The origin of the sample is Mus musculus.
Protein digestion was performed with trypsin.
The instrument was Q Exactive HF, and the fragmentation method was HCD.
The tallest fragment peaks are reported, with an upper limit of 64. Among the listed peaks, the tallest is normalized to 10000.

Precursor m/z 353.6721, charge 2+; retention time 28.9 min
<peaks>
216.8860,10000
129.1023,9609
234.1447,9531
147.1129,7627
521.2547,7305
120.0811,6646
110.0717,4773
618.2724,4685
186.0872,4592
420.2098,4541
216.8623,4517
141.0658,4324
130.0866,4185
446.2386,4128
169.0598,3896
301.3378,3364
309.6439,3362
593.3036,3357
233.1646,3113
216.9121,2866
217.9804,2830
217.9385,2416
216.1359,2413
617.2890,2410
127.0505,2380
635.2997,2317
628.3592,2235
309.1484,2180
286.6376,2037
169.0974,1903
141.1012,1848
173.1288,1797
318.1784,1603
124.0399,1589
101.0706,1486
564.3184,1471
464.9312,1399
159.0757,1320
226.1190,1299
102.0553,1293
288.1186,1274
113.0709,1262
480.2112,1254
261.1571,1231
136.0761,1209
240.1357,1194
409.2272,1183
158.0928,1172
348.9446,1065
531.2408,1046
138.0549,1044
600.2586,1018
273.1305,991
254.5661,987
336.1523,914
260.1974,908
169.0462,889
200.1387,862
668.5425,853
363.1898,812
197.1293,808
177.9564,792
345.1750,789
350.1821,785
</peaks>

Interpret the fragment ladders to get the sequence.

With m/z 353.6721 and charge 2+, the precursor has a neutral mass of 705.330 Da.

The y series goes from the C-terminus, and its starting value is water plus a proton (19.018):
y1 147.1129: +128.0951 = K
y2 234.1447: +87.0318 = S
y3 363.1898: +129.0451 = E
y4 420.2098: +57.0200 = G
y5 521.2547: +101.0449 = T
y6 635.2997: +114.0450 = N
MH+ - last y ion: 71.04 = A

The sequence assigned to this spectrum is ANTGESK, and its computed mass is 705.329 Da.

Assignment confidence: 99%
Ions assigned: 102.0553 imm E, 129.1023 y(1)-H2O+, 130.0866 y(1)-NH3+, 147.1129 y(1)+, 158.0928 a(2)+, 169.0598 b(2)-NH3+, 186.0872 b(2)+, 216.1359 y(2)-H2O+, 234.1447 y(2)+, 288.1186 internal TGE, 309.1484 y(6)-H2O++, 309.6439 y(6)-NH3++, 345.1750 y(3)-H2O+, 363.1898 y(3)+, 420.2098 y(4)+, 521.2547 y(5)+, 617.2890 y(6)-H2O+, 618.2724 y(6)-NH3+, 635.2997 y(6)+